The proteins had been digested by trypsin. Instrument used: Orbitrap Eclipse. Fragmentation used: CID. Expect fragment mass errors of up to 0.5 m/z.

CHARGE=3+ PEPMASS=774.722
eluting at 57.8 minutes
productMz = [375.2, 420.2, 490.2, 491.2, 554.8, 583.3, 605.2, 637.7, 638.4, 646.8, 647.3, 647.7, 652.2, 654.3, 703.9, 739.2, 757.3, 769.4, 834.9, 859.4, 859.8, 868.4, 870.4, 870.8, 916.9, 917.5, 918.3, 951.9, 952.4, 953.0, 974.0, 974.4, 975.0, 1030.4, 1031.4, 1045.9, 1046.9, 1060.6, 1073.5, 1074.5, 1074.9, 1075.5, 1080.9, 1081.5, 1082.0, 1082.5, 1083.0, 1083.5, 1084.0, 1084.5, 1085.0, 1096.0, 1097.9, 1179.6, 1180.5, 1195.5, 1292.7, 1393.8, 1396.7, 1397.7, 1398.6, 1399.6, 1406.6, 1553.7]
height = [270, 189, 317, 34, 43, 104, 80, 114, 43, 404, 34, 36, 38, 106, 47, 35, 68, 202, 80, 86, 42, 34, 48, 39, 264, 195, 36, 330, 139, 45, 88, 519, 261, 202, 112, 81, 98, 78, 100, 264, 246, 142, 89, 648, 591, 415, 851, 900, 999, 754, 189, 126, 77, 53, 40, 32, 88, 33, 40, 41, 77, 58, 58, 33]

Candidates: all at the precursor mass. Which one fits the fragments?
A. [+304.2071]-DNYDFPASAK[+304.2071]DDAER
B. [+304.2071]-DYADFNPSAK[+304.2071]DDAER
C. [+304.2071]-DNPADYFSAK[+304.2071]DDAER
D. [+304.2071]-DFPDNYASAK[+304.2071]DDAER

Answer B: [+304.2071]-DYADFNPSAK[+304.2071]DDAER. Tally of matched b and y ions: 11 for A, 22 for B, 11 for C and 11 for D.

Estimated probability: 0.99
Matched peaks: 375.2 y3; 420.2 b1; 490.2 y4; 491.2 y4 iso1; 554.8 y7 2+; 583.3 b2; 605.2 y5; 646.8 y9 2+; 654.3 b3; 703.9 y10 2+; 769.4 b4; 834.9 y12 2+; 859.4 b10 2+; 870.4 y13 2+; 916.9 b11 2+; 951.9 y14 2+; 974.4 b12 2+; 1030.4 b6; 1031.4 b6 iso1; 1074.5 b14 2+; 1195.5 y8; 1292.7 y9; 1406.6 y10; 1553.7 y11